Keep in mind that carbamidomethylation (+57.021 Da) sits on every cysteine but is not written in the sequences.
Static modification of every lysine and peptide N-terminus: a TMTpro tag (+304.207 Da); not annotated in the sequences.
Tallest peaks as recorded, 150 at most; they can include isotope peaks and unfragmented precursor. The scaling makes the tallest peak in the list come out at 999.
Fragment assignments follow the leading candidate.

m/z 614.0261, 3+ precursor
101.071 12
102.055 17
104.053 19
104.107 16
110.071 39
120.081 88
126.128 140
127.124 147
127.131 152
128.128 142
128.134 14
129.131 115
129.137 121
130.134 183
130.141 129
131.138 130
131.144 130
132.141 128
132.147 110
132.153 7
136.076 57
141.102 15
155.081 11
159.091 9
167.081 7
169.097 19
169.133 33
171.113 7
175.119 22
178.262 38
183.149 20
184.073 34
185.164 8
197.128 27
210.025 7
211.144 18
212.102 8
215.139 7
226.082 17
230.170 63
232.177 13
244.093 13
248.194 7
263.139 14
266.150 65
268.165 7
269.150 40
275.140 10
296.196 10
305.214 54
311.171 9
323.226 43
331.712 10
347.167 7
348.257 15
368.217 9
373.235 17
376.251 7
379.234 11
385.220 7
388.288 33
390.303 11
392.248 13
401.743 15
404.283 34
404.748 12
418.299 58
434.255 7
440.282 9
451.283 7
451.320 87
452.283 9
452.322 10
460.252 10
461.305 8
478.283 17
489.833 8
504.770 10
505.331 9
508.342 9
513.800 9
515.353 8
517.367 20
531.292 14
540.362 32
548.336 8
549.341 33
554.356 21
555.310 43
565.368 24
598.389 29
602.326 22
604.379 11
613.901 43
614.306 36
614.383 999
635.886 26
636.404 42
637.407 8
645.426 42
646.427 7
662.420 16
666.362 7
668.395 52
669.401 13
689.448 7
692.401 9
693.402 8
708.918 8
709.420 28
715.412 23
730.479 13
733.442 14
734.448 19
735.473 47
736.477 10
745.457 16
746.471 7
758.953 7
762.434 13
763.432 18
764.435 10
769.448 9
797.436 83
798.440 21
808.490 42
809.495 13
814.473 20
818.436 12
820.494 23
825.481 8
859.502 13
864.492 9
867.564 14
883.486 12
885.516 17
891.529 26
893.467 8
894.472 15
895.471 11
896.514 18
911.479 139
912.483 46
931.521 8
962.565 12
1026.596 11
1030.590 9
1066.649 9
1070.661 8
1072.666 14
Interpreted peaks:
175.119 y1 +R
347.167 y3 +GD
460.252 y4 +I
531.292 y5 +A
266.150 y5^2+
602.326 y6 +A
715.412 y7 +I
814.473 y8 +V
885.516 y9 +A
404.283 b1 +V
517.367 b2 +I
645.426 b3 +Q
808.490 b4 +Y
1026.596 b6 +FA
434.255 y9-H2O^2+
101.071 immonium Q
120.081 immonium F
136.076 immonium Y
305.214 cleaved tag
126.128 tag reporter
127.124 tag reporter
127.131 tag reporter
128.128 tag reporter
128.134 tag reporter
129.131 tag reporter
129.137 tag reporter
130.134 tag reporter
130.141 tag reporter
131.138 tag reporter
131.144 tag reporter
132.141 tag reporter
132.147 tag reporter
132.153 tag reporter
646.427 b3 isotope
809.495 b4 isotope
Assignment: VIQYFAVIAAIGDR (99%)
Modifications: only the fixed ones
Precursor error: -0.8 ppm
Intensity explained: 41%
Backbone bonds with an ion: 12 of 13
Precursor neutral mass: 1839.056 Da

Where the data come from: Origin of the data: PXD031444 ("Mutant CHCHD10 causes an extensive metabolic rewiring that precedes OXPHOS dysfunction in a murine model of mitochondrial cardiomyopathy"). The origin of the sample is Mus musculus. Proteolysis was carried out with trypsin. The mass spectrometer used was Orbitrap Fusion Lumos, with HCD as the fragmentation method.